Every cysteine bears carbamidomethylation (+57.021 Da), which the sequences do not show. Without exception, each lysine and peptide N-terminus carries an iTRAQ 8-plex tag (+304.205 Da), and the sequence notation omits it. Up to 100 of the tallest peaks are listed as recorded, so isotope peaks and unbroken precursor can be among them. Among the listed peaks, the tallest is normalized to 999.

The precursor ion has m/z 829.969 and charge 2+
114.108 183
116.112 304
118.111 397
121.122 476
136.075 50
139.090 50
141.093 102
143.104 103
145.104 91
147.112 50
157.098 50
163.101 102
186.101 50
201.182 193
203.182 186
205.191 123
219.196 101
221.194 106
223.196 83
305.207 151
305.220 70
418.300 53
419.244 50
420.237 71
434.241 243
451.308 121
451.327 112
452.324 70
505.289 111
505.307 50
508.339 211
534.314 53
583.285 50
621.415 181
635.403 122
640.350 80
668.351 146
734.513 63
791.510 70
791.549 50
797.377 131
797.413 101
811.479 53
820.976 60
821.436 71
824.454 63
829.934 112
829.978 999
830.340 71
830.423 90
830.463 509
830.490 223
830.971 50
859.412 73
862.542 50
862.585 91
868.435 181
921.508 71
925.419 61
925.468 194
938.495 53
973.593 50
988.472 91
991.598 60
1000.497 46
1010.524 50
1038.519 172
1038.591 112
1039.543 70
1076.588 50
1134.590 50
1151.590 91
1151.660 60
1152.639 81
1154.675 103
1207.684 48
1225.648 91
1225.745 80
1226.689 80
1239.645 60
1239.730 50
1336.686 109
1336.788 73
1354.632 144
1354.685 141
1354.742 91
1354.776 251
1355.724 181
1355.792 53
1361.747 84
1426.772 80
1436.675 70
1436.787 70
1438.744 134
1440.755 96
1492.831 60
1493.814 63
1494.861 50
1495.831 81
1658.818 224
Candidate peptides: {"EAYEAGLIGK": 0.90}
Elemental formula: C61[13C]14H123N17[15N]2O22
Bonds covered: 8 of 9
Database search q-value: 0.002
Source protein: NADH dehydrogenase [ubiquinone] flavoprotein 1, mitochondrial (NDUFV1, A0ABI7YUI9)
Position in protein: 175-184
Taxon: Felis catus
Order not shown by the fragments: E1-A2
Assigned peaks:
y1+ 451.327
y2+ 508.339
y3+ 621.415
y4+ 734.513
y7+ 991.598
y8+ 1154.675
b2+ 505.289
b3+ 668.351
b4+ 797.413
b5+ 868.435
b6+ 925.468
y7-H2O+ 973.593
y9-H2O+ 1207.684
a3+ 640.350
precursor-H2O++ 820.976
precursor++ 829.978
imm(Y) 136.075
reporter 114.108
reporter 116.112
reporter 118.111
reporter 121.122

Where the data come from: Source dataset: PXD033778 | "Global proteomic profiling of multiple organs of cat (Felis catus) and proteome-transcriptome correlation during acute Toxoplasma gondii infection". Derived from Felis catus. Experimental condition: time: 7 days post-infection. Digestion protease: trypsin. Run on TripleTOF 5600.